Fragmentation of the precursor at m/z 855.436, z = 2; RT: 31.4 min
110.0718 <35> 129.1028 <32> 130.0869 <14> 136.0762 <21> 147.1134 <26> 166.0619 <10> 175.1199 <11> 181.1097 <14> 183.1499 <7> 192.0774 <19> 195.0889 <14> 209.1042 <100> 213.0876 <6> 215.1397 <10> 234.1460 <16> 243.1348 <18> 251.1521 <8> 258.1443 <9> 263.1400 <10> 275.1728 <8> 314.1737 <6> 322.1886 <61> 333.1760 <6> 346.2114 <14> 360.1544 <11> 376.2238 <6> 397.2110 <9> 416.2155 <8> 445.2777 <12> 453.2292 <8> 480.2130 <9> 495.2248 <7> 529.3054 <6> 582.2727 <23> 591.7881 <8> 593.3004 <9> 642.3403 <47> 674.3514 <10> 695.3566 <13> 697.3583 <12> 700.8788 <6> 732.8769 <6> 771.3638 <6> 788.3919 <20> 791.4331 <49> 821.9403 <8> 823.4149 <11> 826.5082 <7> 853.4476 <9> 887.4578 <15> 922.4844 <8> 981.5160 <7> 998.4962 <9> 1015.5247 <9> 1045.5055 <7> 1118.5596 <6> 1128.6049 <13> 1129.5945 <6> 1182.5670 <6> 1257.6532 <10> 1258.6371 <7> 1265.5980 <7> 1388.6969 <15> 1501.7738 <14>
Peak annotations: 209.1042 -> b2, 322.1886 -> b3, 110.0718 -> imm(H), 129.1028 -> y1-H2O, 147.1134 -> y1, 582.2727 -> b5, 788.3919 -> y8, 243.1348 -> int(EI), 1388.6969 -> y13, 887.4578 -> y9, 1501.7738 -> y14, 346.2114 -> y3, 130.0869 -> y1-NH3, 181.1097 -> a2, 1128.6049 -> y11, 695.3566 -> b6, 445.2777 -> y4, 823.4149 -> b7, 1257.6532 -> y12, 674.3514 -> y7, 215.1397 -> int(EI-CO), 1015.5247 -> y10, 258.1443 -> y2-NH3, 998.4962 -> y10-NH3, 453.2292 -> b4, 922.4844 -> b8, 275.1728 -> y2, 251.1521 -> int(HL), 1265.5980 -> b12, 771.3638 -> y8-NH3
Possible peptides:
1. AHLMEIQVNGGDVAQK (confidence 0.99)
Mods: none
Cleavages seen: 12 of 15
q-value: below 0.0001
Observed mass: 1708.857 Da
Order not shown by the fragments: A1-H2, G10-D12

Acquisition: Protein digestion was performed with trypsin. Peptides were fragmented with HCD.